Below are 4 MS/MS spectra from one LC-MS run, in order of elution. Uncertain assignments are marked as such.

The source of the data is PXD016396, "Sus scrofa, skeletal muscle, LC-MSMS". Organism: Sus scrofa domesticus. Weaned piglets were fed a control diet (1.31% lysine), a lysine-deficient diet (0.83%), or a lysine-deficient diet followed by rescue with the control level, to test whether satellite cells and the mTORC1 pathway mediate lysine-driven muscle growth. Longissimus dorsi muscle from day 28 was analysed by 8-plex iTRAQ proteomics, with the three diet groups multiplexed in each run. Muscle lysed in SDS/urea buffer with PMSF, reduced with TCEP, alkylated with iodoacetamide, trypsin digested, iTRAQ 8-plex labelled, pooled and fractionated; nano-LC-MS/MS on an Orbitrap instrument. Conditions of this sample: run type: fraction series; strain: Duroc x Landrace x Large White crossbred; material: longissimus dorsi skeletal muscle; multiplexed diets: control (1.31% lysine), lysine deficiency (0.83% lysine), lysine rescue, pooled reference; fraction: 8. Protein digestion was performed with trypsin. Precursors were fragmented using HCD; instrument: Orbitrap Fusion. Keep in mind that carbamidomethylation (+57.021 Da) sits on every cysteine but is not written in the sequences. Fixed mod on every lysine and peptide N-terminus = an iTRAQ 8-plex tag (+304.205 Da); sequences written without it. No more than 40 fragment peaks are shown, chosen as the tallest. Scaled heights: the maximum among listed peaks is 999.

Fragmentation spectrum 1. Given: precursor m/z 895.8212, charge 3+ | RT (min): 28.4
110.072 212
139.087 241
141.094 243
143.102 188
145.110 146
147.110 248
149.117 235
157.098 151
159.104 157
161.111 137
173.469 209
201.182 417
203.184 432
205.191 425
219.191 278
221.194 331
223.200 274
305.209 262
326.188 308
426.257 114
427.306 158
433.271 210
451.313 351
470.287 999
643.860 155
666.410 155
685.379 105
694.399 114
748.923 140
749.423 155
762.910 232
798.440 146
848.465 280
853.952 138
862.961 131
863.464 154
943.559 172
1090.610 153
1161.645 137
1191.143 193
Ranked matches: {"QKYEETHAELE(-h2o)ASQK": "60%", "QKYEETHAE(-h2o)LEASQK": "25%"}
Localization is not certain.
Precursor neutral mass: 2684.442 Da
Explained peaks, taking the likeliest candidate: [(110.07, "imm(H)"), (433.27, "b1"), (451.31, "y1"), (643.86, "b5++"), (666.41, "y3"), (685.38, "b6-H2O++"), (694.40, "b6++"), (762.91, "b7++"), (798.44, "b8++"), (848.47, "y5"), (853.95, "b9-H2O++"), (862.96, "b9++"), (863.46, "b9++ isotope"), (943.56, "y6-H2O"), (1090.61, "y7"), (1161.65, "y8")]

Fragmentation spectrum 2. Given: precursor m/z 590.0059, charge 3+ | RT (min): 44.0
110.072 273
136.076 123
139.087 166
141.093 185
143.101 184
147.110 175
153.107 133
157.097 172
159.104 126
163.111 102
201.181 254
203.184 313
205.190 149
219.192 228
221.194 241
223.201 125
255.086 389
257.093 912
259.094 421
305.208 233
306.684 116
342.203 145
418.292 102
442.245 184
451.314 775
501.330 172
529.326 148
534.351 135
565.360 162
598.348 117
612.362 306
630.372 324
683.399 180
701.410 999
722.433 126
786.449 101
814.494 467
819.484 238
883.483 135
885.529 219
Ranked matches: {"E(-h2o)ITALAPSTM(ox)K": "85%"}
Mass error: -5.8 ppm
Precursor neutral mass: 1766.996 Da
Stretches of unproven order: E1-I2, P7-T9
Explained peaks: [(442.25, "y5++"), (451.31, "y1"), (501.33, "a2"), (529.33, "b2"), (534.35, "y2-CH4SO"), (598.35, "y2"), (612.36, "b3-H2O"), (630.37, "b3"), (683.40, "b4-H2O"), (701.41, "b4"), (722.43, "y4-CH4SO"), (814.49, "b5"), (819.48, "y5-CH4SO"), (883.48, "y5"), (885.53, "b6")]

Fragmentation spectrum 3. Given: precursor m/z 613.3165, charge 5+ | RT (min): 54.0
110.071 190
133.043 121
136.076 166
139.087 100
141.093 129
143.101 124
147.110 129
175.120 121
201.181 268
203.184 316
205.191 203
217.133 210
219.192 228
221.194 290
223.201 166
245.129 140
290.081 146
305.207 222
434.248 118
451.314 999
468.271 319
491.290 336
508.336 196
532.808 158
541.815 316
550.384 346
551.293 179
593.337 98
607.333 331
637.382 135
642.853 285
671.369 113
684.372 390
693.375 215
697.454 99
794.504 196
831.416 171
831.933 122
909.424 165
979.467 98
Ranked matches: {"EKDTMATFECETSEPFVK at M+1": "99%"}
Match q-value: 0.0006
Precursor neutral mass: 3061.546 Da (M+1 peak)
Stretches of unproven order: K2-D3, F8-E14
Explained peaks: [(133.04, "imm(C(cam))"), (217.13, "int. PF-CO"), (245.13, "int. PF"), (290.08, "int. EC"), (434.25, "b1"), (451.31, "y1"), (491.29, "b3++"), (532.81, "b4-H2O++"), (541.82, "b4++"), (550.38, "y2"), (607.33, "b5++"), (642.85, "b6++"), (684.37, "b7-H2O++"), (693.38, "b7++"), (697.45, "y3"), (794.50, "y4")]

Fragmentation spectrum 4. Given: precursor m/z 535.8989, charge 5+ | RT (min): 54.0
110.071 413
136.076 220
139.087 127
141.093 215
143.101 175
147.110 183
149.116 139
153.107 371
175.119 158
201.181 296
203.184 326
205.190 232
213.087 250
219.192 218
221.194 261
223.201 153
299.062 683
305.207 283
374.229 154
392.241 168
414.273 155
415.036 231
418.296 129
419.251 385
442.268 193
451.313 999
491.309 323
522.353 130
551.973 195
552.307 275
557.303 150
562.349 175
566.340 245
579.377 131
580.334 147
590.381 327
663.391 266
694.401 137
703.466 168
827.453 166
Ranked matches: {"SVVLMSHLGRPDGIPM(ox)PDK at M+2": "60%", "SVVLMSHLGRPDGIP(ox)MPDK at M+2": "15%", "SVVLM(ox)SHLGRPDGIPMPDK at M+2": "10%"}
Localization is not certain.
Precursor neutral mass: 2674.458 Da (M+2 peak)
Explained peaks, taking the likeliest candidate: [(110.07, "imm(H)"), (392.24, "b1"), (451.31, "y1"), (491.31, "b2"), (551.97, "b13+++"), (552.31, "b13+++ isotope"), (566.34, "y2"), (590.38, "b3"), (663.39, "y3"), (703.47, "b4"), (827.45, "b13++")]